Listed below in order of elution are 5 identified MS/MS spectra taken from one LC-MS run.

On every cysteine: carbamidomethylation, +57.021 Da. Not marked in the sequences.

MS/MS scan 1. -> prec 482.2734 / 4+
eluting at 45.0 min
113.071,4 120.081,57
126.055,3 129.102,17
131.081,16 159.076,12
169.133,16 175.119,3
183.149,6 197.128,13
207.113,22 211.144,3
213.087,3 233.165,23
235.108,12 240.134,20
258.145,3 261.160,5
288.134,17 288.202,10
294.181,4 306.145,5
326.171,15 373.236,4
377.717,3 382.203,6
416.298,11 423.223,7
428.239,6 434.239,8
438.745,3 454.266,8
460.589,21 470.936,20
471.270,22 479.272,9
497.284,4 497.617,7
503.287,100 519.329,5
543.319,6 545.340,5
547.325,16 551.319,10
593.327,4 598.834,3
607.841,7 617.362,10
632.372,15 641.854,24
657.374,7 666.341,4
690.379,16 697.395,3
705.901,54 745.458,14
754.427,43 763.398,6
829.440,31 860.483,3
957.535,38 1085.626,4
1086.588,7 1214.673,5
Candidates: {"ASFLPPVEKPDLSELRK": 0.99}
Theoretical neutral mass: 1925.0622 Da
Explained intensity: 77%
Order not shown by the fragments: A1-S2, L15-K17
Fragment matches:
| m/z | ion |
|---|---|
| 503.29 | y13^3+ |
| 120.08 | immonium F |
| 705.90 | y12^2+ |
| 754.43 | y13^2+ |
| 957.54 | y8 |
| 233.17 | int FL-CO |
| 471.27 | y12^3+ isotope |
| 207.11 | int SF-CO |
| 470.94 | y12^3+ |
| 240.13 | int EK-H2O |
| 129.10 | y1-H2O |
| 288.13 | b3-H2O |
| 131.08 | a2 |
| 169.13 | int PV-CO |
| 326.17 | int PVE |
| 632.37 | y5 |
| 745.46 | y6 |
| 197.13 | int PV |
| 235.11 | int SF |
| 159.08 | b2 |
| 416.30 | y3 |
| 551.32 | int PPVEK |
| 479.27 | y8^2+ |
| 454.27 | int PVEK |
| 423.22 | int PPVE |
| 657.37 | y11^2+ |
| 607.84 | y10^2+ |
| 183.15 | int LP-CO |
| 543.32 | y9^2+ |
| 545.34 | y4 |
| 306.15 | b3 |
| 261.16 | int FL |
| 1214.67 | y10 |
| 373.24 | y6^2+ |
| 1085.63 | y9 |
| 666.34 | int PVEKPD |
| 294.18 | int PPV |
| 860.48 | y7 |
| 211.14 | int LP |
| 213.09 | int PD |
| 258.15 | int EK |
| 598.83 | y10-H2O^2+ |

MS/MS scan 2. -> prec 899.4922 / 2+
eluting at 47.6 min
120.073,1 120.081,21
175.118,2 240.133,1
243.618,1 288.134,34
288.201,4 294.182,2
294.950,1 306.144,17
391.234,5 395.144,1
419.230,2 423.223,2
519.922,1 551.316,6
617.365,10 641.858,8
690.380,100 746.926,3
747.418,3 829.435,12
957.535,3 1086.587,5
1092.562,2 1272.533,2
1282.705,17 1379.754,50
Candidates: {"ASFLPPVEKPDLSELR": 0.99}
Theoretical neutral mass: 1796.9672 Da
Explained intensity: 95%
Order not shown by the fragments: A1-F3, P6-V7, P10-D11, L12-E14
Fragment matches:
| m/z | ion |
|---|---|
| 690.38 | y12^2+ |
| 1379.75 | y12 |
| 288.13 | b3-H2O |
| 120.08 | immonium F |
| 1282.71 | y11 |
| 306.14 | b3 |
| 829.44 | y7 |
| 617.37 | y5 |
| 641.86 | y11^2+ |
| 551.32 | int PPVEK |
| 391.23 | a4 |
| 1086.59 | y9 |
| 288.20 | y2 |
| 957.54 | y8 |
| 746.93 | y13^2+ |
| 423.22 | int PPVE |
| 294.18 | int PPV |
| 175.12 | y1 |
| 419.23 | b4 |

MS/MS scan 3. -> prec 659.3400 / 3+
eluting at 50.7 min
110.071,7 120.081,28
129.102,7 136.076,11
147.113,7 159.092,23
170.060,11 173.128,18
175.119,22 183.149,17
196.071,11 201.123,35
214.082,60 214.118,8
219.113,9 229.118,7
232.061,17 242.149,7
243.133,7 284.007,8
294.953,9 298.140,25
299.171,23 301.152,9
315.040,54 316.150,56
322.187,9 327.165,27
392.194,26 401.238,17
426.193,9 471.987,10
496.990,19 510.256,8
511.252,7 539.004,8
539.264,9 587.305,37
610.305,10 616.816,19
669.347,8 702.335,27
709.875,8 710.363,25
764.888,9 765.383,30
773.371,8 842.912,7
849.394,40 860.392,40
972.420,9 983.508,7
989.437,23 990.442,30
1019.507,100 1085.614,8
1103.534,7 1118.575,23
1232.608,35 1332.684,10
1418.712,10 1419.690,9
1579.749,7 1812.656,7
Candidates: {"LSDLQSVNVGLFDQHFR as its M+1 isotope": 0.90}
Theoretical neutral mass: 1973.9959 Da
Explained intensity: 47%
Order not shown by the fragments: L1-S2, L4-Q5, S6-V7, G10-L11, Q14-H15
Fragment matches:
| m/z | ion |
|---|---|
| 1019.51 | y8 |
| 316.15 | b3 |
| 849.39 | y6 |
| 587.31 | y4 |
| 201.12 | b2 |
| 1232.61 | y10 |
| 765.38 | y13-NH3^2+ |
| 120.08 | immonium F |
| 702.34 | y5 |
| 298.14 | b3-H2O |
| 1118.58 | y9 |
| 175.12 | y1 |
| 616.82 | y10^2+ |
| 173.13 | a2 |
| 1418.71 | y12 |
| 301.15 | int SVN |
| 764.89 | y13-H2O^2+ |
| 322.19 | y2 |
| 510.26 | y8^2+ |
| 214.12 | int VN |
| 229.12 | int DL |
| 242.15 | int LQ |
| 110.07 | immonium H |

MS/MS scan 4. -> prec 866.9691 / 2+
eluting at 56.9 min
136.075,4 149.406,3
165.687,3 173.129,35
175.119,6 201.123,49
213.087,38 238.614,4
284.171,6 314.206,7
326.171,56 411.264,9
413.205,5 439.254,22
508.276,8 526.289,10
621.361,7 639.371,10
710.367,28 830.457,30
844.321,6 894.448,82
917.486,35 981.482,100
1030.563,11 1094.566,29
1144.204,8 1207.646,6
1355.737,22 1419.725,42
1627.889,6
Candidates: {"SILPDLLSPYQM[+15.9949]AIR": 0.99}
Theoretical neutral mass: 1731.9229 Da
Explained intensity: 95%
Order not shown by the fragments: S1-I2, P9-I14
Fragment matches:
| m/z | ion |
|---|---|
| 981.48 | y8 |
| 894.45 | y7 |
| 326.17 | int LPD |
| 201.12 | b2 |
| 1419.73 | y12 |
| 213.09 | int PD |
| 173.13 | a2 |
| 917.49 | y8-CH4SO |
| 830.46 | y7-CH4SO |
| 1094.57 | y9 |
| 710.37 | y12^2+ |
| 439.25 | int ILPD |
| 1355.74 | y12-CH4SO |
| 1030.56 | y9-CH4SO |
| 639.37 | b6 |
| 526.29 | b5 |
| 411.26 | b4 |
| 508.28 | b5-H2O |
| 621.36 | b6-H2O |
| 314.21 | b3 |
| 175.12 | y1 |
| 1627.89 | y14-H2O |
| 1207.65 | y10 |
| 136.08 | immonium Y |

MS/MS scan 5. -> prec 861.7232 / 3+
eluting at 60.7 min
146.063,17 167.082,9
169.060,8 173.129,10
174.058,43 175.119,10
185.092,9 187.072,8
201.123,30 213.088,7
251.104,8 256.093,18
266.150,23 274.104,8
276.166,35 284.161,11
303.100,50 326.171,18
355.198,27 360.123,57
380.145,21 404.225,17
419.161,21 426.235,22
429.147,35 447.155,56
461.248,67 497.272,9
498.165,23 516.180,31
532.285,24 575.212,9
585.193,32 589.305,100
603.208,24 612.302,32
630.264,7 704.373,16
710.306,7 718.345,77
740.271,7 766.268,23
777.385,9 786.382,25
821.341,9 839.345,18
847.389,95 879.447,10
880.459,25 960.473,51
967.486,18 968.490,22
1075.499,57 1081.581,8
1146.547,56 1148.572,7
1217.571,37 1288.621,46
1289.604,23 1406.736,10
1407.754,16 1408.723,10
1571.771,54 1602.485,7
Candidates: {"[+42.0106]-MEGSSSYEVPSVAAADLEEGAGQTR": 0.99}
Theoretical neutral mass: 2582.1442 Da
Explained intensity: 78%
Order not shown by the fragments: S5-V9, P10-V12
Fragment matches:
| m/z | ion |
|---|---|
| 589.31 | y6 |
| 847.39 | y8 |
| 718.35 | y7 |
| 461.25 | y4 |
| 360.12 | b3 |
| 1075.50 | y10 |
| 1146.55 | y11 |
| 447.16 | b4 |
| 1571.77 | y16 |
| 960.47 | y9 |
| 303.10 | b2 |
| 1288.62 | y13 |
| 174.06 | b1 |
| 1217.57 | y12 |
| 276.17 | y2 |
| 429.15 | b4-H2O |
| 516.18 | b5-H2O |
| 355.20 | int PSVA |
| 786.38 | y16^2+ |
| 532.29 | y5 |
| 603.21 | b6-H2O |
| 266.15 | int VPS-H2O |
| 766.27 | b7-H2O |
| 426.24 | int PSVAA |
| 419.16 | a4 |
| 380.15 | int SYE |
| 326.17 | int EVP |
| 256.09 | int EGS-H2O |
| 146.06 | a1 |
| 404.23 | y3 |
| 284.16 | int VPS |
| 175.12 | y1 |
| 497.27 | int PSVAAA |
| 777.39 | y16-H2O^2+ |
| 167.08 | int PS-H2O |
| 185.09 | int PS |
| 251.10 | int SY |
| 274.10 | int EGS |
| 187.07 | int EG |
| 169.06 | int EG-H2O |

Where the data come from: The sample was sourced from Homo sapiens. Proteolysis was carried out with trypsin. Which fragmentation method? HCD.